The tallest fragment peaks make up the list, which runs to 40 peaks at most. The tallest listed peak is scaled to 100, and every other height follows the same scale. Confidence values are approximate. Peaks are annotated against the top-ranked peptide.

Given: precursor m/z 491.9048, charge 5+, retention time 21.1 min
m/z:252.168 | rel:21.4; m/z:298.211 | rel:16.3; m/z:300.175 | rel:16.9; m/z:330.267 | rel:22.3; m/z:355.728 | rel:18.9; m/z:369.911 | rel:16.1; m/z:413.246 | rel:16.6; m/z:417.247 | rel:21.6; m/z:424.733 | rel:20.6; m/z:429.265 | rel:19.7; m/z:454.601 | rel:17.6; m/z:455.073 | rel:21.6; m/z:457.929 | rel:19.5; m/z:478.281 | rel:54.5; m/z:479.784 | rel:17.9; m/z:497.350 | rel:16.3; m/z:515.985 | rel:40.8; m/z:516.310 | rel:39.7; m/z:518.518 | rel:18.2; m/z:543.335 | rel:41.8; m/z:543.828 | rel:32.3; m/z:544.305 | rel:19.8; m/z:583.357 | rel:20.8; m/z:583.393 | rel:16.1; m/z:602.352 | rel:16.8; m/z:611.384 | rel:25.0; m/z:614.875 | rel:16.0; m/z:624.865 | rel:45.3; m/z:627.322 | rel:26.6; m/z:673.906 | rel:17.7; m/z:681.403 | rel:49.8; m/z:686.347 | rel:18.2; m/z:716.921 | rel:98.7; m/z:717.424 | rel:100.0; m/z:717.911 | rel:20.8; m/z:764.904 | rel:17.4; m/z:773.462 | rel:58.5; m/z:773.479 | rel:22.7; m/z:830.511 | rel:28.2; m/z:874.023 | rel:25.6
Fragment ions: y9^2 at 543.34, y10^2 at 624.87, y11^2 at 681.40, y11^3 at 454.60, y12^2 at 716.92, y12^3 at 478.28, y13^2 at 773.46, y13^3 at 515.99, b5 at 497.35, b6 at 611.38, b7^2 at 355.73, y5-NH3 at 627.32, a6 at 583.39, int. LLA at 298.21, int. KVAN at 413.25, y12^2 13C at 717.42
Leading candidate: VVKVANVSLLALYKGKKERPRS
Conf.: probable, 90%
PTMs: none
Molecular formula: C111H195N33O29
Precursor error: +3.2 ppm
Species: Mus musculus
Precursor neutral mass: 2454.488 Da
Order taken from the database: V1-A5, S8-L9, K14-S22

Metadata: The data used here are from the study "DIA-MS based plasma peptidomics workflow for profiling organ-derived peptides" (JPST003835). The sample originates from Mus musculus. The sample: material: pancreas; extract: endogenous peptide extract. The peptides were not produced by a protease digestion step. Which instrument? timsTOF HT.